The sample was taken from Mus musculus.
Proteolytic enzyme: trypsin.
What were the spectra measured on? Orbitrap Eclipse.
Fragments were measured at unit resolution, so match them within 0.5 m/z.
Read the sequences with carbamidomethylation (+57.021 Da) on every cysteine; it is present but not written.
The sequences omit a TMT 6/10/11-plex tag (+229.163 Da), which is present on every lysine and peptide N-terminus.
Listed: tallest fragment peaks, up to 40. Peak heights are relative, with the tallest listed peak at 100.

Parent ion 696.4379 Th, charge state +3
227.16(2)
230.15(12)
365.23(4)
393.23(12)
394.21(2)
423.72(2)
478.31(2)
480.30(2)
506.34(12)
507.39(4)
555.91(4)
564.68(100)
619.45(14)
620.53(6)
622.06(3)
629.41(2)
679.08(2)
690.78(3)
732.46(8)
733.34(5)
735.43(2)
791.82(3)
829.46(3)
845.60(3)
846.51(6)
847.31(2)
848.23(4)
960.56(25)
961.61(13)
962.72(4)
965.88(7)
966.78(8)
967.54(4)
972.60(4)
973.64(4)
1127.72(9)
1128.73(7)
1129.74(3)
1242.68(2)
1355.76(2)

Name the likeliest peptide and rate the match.
YIIILDPAISINKR
Assignment confidence: almost certain, 99%

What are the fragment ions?
365.23 a1
393.23 b1
394.21 b1 isotope
478.31 a2
506.34 b2
507.39 b2 isotope
564.68 y8^2+ or b8^2+
619.45 b3
620.53 b3 isotope
622.06 y9^2+
629.41 y3-NH3
690.78 precursor-H2O^3+
732.46 b4
733.34 b4 isotope
735.43 y11^2+
791.82 y12^2+
829.46 y5-NH3
845.60 b5
846.51 y5
848.23 y13^2+
960.56 b6
961.61 b6 isotope
1127.72 y8
1128.73 b8
1129.74 b8 isotope
1242.68 y9
1355.76 y10